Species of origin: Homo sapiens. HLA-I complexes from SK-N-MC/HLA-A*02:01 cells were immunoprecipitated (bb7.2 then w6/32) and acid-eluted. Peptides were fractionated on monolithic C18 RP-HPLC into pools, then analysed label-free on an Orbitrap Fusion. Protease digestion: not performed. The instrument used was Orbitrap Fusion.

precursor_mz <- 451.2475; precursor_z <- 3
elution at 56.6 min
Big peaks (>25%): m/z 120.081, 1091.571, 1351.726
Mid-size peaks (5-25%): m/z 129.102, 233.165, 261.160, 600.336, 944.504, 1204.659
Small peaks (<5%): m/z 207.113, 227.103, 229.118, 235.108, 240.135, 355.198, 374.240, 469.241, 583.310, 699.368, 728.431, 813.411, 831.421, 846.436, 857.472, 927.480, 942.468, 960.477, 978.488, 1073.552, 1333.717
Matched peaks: 1091.571 -> y9, 1351.726 -> prec, 120.081 -> immonium F, 233.165 -> a2, 1204.659 -> y10, 944.504 -> y8, 261.160 -> b2, 600.336 -> y5, 960.477 -> b8-H2O, 355.198 -> internal EKP, 978.488 -> b8, 728.431 -> y6, 857.472 -> y7, 227.103 -> internal PE, 207.113 -> internal FS-CO, 927.480 -> y8-NH3, 583.310 -> y5-NH3, 374.240 -> y3, 469.241 -> internal PEKN, 235.108 -> internal FS, 229.118 -> y2-NH3
Suggested sequence: FLFSEKPEKNL (0.99)
Elemental formula: C64H98N14O18; Theoretical neutral mass: 1350.7184 Da; Share of listed intensity explained: 92%